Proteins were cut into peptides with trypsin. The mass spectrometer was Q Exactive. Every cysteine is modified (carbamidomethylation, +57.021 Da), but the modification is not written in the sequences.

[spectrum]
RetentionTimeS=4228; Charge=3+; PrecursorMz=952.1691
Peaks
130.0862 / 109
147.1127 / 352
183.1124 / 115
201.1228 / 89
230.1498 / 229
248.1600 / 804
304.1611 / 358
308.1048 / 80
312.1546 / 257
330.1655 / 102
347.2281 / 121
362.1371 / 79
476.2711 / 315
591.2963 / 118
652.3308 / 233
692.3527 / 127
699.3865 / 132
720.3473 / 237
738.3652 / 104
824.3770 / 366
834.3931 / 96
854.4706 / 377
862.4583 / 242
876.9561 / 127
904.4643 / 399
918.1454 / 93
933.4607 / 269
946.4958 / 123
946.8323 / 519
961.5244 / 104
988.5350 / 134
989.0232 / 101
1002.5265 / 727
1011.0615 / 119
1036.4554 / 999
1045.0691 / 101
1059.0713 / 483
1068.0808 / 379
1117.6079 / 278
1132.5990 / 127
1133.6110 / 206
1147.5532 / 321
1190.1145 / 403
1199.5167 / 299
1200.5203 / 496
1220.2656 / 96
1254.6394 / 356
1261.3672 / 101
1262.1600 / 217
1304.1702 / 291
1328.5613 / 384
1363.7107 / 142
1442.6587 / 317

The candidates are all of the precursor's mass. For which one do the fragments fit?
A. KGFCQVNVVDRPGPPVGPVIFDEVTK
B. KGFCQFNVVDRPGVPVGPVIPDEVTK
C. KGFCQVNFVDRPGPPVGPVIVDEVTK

A
Matched b and y ions: 25 for A, 11 for B and 15 for C.

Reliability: secure
Marked peaks:
* 130.0862 = y1-NH3
* 147.1127 = y1
* 230.1498 = y2-H2O
* 248.1600 = y2
* 308.1048 = int(FC)
* 347.2281 = y3
* 476.2711 = y4
* 591.2963 = y5
* 652.3308 = b11++
* 692.3527 = a6
* 699.3865 = y13++
* 720.3473 = b6
* 738.3652 = y6
* 834.3931 = b7
* 854.4706 = y16++
* 904.4643 = b17++
* 933.4607 = b8
* 946.4958 = prec-NH3+++
* 961.5244 = y18++
* 1002.5265 = b19++
* 1011.0615 = y19++
* 1059.0713 = b20++
* 1068.0808 = y20++
* 1117.6079 = y21++
* 1132.5990 = b21++
* 1147.5532 = b10
* 1190.1145 = b22++
* 1254.6394 = b23++
* 1304.1702 = b24++
* 1363.7107 = y25++
Likely interfering peptide: VTEMLEYPDYELDER [z=2] - b2 201.1228, y2 304.1611, b3 330.1655, y6 824.3770, y8 1036.4554, y9 1199.5167, y10 1328.5613